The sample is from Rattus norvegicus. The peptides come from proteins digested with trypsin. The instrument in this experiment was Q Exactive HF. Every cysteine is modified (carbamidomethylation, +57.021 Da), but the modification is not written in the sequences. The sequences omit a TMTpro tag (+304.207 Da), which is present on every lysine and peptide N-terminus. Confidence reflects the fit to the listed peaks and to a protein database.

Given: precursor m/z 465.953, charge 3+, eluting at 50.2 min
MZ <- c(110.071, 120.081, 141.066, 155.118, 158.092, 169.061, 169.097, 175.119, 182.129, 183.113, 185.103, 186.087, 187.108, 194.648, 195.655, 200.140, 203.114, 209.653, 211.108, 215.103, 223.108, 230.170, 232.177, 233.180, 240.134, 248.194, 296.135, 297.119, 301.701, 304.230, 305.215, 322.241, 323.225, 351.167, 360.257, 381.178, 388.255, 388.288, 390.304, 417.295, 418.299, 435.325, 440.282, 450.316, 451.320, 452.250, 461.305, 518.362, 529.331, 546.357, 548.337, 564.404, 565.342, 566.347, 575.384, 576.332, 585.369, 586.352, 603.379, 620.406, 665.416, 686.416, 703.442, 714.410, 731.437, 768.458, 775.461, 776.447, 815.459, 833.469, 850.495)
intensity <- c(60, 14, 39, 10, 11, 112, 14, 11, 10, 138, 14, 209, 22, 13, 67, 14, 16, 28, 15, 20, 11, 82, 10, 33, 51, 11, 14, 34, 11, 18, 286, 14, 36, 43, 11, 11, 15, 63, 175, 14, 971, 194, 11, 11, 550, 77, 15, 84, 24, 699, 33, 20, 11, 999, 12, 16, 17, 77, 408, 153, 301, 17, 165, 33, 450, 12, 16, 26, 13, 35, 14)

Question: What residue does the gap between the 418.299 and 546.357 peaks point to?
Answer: The step is 128.058; glutamine (Q) has residue mass 128.059 and matches it.

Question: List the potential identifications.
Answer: LQGQVDK
Conf.: near certain, 99%

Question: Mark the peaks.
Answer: 158.09 (QG-CO internal), 186.09 (QG internal), 187.11 (VD-CO internal), 215.10 (VD internal), 305.22 (tag ion), 390.30 (a1), 418.30 (b1), 451.32 (y1), 518.36 (a2), 529.33 (b2-NH3), 546.36 (b2), 548.34 (y2-H2O), 566.35 (y2), 575.38 (a3), 585.37 (b3-H2O), 586.35 (b3-NH3), 603.38 (b3), 665.42 (y3), 703.44 (a4), 714.41 (b4-NH3), 731.44 (b4), 775.46 (y4-H2O), 776.45 (y4-NH3), 833.47 (y5-NH3), 850.50 (y5)

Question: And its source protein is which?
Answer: Spectrin beta chain (LOC314251, A6HCB4), residues 1674 to 1680; it is shared, with other genes numbering 1.

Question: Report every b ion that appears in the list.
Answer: b1, b2, b3 and b4.

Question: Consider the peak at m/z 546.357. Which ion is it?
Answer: At m/z 546.357: b2, corresponding to the first 2 residues (LQ), charge 1+.

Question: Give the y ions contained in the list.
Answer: y1, y2, y3 and y5.